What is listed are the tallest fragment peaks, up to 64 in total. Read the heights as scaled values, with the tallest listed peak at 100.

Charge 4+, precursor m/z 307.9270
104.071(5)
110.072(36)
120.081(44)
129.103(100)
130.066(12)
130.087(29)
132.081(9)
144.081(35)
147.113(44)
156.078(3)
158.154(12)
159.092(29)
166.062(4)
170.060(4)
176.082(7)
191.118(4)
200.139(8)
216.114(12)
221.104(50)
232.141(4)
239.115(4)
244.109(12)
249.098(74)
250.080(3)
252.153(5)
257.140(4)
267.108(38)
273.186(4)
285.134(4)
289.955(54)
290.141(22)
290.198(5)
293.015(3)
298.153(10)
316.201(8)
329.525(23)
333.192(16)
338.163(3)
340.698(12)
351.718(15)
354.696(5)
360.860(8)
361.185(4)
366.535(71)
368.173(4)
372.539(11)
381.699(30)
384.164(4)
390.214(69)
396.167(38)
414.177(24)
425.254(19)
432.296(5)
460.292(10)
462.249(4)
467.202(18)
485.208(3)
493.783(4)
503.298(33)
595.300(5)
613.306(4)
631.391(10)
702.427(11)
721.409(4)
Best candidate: IEHFAKIGWK
Match probability: 99%
Formula: C60H89N15O13; Theoretical neutral mass: 1227.6764 Da; Mass error: +2.0 ppm; Share of listed intensity explained: 50%; Bonds covered: 9 of 9; Source protein: Sterol carrier protein 2 (SCP2, P22307); Residues: 178-187; Protein's organism: Homo sapiens; Order not fixed by the main ion series: none
Peak labels:
* 129.10 = y1-18
* 390.21 = y3
* 147.11 = y1
* 120.08 = immonium F
* 396.17 = internal-EHF-18
* 110.07 = immonium H
* 503.30 = y4
* 130.09 = y1-17
* 159.09 = immonium W
* 414.18 = internal-EHF
* 329.53 = y8^3+
* 425.25 = y7^2+
* 333.19 = y2
* 351.72 = y6^2+
* 702.43 = y6
* 372.54 = y9^3+
* 631.39 = y5
* 460.29 = internal-FAKI
* 316.20 = y5^2+
* 252.15 = y4^2+
* 354.70 = b6-18^2+
* 493.78 = y8^2+

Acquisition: Organism of origin: Homo sapiens. Recorded for this sample: method: Q Exactive, LC-MS/MS. Digestion: trypsin. Fragmentation by HCD.